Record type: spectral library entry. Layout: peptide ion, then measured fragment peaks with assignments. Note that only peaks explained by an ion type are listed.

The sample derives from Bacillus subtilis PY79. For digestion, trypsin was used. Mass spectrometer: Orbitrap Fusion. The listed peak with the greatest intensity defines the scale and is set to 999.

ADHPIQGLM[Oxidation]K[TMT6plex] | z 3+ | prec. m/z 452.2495
[101.071 50] immonium Q,
[110.071 286] immonium H,
[169.061 20] b2-H2O,
[230.170 311] tag ion,
[306.120 204] b3-H2O,
[324.130 476] b3,
[339.203 61] internal PIQ,
[376.276 543] y1,
[396.225 56] internal PIQG,
[421.184 74] b4,
[459.313 999] y2-CH4SO,
[506.273 185] a5,
[523.312 292] y2,
[534.268 125] b5,
[572.398 41] y3-CH4SO,
[629.420 115] y4-CH4SO,
[662.328 34] b6,
[691.354 35] a7,
[701.338 23] b7-H2O,
[702.326 24] b7-NH3,
[719.349 148] b7
Conf.: confident, 99%

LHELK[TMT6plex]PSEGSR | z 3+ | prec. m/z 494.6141
[110.071 298] immonium H,
[158.092 54] y1-NH3,
[175.119 161] y1,
[223.155 133] a2,
[230.170 397] tag ion,
[239.114 61] internal HE-CO,
[249.098 42] internal HE-H2O,
[251.150 382] b2,
[267.109 115] internal HE,
[319.173 128] y3,
[362.183 95] b3-H2O,
[380.193 187] b3,
[471.350 84] internal LK[TMT6plex],
[486.278 161] y7-H2O++,
[535.248 51] y5,
[582.383 33] internal ELK[TMT6plex]-H2O,
[600.393 214] internal ELK[TMT6plex],
[614.291 44] y6-H2O,
[615.276 58] y6-NH3,
[632.301 607] y6,
[737.452 230] internal HELK[TMT6plex],
[850.535 31] b5,
[1102.644 633] y8,
[1213.676 224] y9-H2O,
[1231.693 999] y9,
[1368.746 266] y10
Conf.: confident, 99%

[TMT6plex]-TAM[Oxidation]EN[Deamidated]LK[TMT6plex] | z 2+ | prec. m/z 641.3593
[230.171 313] tag ion,
[303.223 82] a1,
[331.218 140] b1,
[374.261 49] a2,
[376.276 140] y1,
[402.255 88] b2,
[485.293 52] b3-CH4SO,
[489.361 377] y2,
[521.291 31] a3,
[604.388 78] y3,
[609.361 999] precursor-CH4SO++,
[614.335 57] b4-CH4SO,
[729.363 374] b5-CH4SO,
[733.432 74] y4,
[793.361 45] b5,
[816.467 119] y5-CH4SO,
[842.447 71] b6-CH4SO,
[887.505 121] y6-CH4SO
Conf.: confident, 99%